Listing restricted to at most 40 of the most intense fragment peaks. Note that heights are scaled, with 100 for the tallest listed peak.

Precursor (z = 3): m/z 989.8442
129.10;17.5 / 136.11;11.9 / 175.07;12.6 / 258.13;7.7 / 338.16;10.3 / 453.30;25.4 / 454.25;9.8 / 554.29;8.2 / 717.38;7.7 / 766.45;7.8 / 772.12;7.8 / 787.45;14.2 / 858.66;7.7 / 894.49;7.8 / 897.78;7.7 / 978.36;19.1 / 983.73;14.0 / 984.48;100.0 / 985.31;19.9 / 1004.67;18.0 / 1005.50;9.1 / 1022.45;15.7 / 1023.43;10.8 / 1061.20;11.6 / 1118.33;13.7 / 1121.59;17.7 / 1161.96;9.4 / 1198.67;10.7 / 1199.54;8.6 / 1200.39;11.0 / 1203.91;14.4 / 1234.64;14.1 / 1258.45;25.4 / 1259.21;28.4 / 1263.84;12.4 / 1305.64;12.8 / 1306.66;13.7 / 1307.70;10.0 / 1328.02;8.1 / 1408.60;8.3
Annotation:
- y1, 175.07
- y2, 338.16
- y5, 766.45
- y6, 894.49
- y7, 1022.45
- y8, 1121.59
- y9, 1234.64
- y10, 1305.64
- y17^2, 1004.67
- y18^2, 1061.20
- y21^2, 1263.84
- y22^2, 1328.02
- b5-NH3, 554.29
- b16-H2O^2, 858.66
- b23-H2O^2, 1306.66
- precursor-H2O^3, 983.73
- immonium Y, 136.11
- y7 iso1, 1023.43
Proposed sequence: QANKEYLLGSTAEEKAIVQQWLEYR
Probability: 99%
Close rivals: none close
PTMs: none
Calculated monoisotopic mass: 2966.5138 Da
Error: -1.0 ppm

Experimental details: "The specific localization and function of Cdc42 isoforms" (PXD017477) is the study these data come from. The sample material stems from Homo sapiens. Protein digestion was performed with trypsin. These are HCD spectra acquired on Orbitrap Fusion. The fragment scans are low resolution (about ±0.5 m/z).